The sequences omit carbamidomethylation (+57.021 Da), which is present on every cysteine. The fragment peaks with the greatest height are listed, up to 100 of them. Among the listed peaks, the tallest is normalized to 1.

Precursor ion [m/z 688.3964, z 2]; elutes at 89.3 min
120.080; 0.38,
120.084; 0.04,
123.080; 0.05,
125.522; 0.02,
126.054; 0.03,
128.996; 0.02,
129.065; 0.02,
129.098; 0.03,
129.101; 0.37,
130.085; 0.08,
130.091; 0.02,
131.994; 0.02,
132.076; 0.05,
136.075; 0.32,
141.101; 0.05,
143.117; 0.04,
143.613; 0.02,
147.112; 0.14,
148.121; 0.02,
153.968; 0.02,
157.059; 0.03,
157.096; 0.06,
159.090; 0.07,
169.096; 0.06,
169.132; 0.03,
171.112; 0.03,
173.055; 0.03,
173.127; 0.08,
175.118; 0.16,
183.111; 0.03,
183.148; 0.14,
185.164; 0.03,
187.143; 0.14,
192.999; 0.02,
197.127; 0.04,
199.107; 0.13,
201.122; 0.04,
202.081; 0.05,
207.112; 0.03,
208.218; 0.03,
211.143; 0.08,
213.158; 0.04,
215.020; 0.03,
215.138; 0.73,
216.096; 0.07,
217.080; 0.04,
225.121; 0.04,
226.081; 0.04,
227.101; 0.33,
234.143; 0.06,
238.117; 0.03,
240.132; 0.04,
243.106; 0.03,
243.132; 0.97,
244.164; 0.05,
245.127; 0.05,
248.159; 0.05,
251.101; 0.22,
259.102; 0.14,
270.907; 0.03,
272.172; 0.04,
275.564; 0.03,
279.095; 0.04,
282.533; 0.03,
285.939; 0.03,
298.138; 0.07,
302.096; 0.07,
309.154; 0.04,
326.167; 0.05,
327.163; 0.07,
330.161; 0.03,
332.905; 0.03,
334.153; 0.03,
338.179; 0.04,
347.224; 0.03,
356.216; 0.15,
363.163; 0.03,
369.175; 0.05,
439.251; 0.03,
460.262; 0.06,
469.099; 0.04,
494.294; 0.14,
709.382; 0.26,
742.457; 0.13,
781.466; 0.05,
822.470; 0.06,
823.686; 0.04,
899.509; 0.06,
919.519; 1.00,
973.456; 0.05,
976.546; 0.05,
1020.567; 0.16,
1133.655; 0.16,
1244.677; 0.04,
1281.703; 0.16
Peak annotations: 147.11 = y(1)+ +K; 234.14 = y(2)+ +S; 347.22 = y(3)+ +L; 494.29 = y(4)+ +F; 709.38 = y(6)+ +SQ; 822.47 = y(7)+ +I; 919.52 = y(8)+ +P; 460.26 = y(8)++; 1020.57 = y(9)+ +T; 1133.66 = y(10)+ +L; 243.13 = b(2)+ +LE; 356.22 = b(3)+ +L; 129.10 = y(1)-H2O+; 130.09 = y(1)-NH3+; 1244.68 = y(11)-H2O+; 225.12 = b(2)-H2O+; 439.25 = b(4)-H2O+; 215.14 = a(2)+; 171.11 = internal TP-CO; 173.13 = internal IS-CO; 183.11 = internal IS-H2O; 183.15 = internal PI-CO; 199.11 = internal TP; 201.12 = internal IS; 211.14 = internal PI; 216.10 = internal SQ; 363.16 = internal SQF; 120.08 = imm. F
What it could be:
  LELTPISQFLSK | very strong, 99%
Modifications: none
Molecular formula: C64H106N14O19
Calculated monoisotopic mass: 1374.7759 Da
Explained intensity: 59%
Bonds covered: 9 of 11
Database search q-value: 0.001
Protein match: [NU+] prion formation protein 1 (NEW1, Q08972)
Location: 136-147
Termini: one end was not made by the enzyme
Stretches of unproven order: L1-E2, S7-Q8

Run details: The sample was taken from Saccharomyces cerevisiae. Sample conditions: strain: BY4742 derivative; material: purified oligosaccharyltransferase complex; genotype: OST3 complex only (ost6 deletion, OST3 overexpression, OST4-1D4 tag); extract: tryptic peptides, EndoH deglycosylated. The peptides result from digestion with trypsin. MS/MS on Q Exactive, fragmentation by HCD.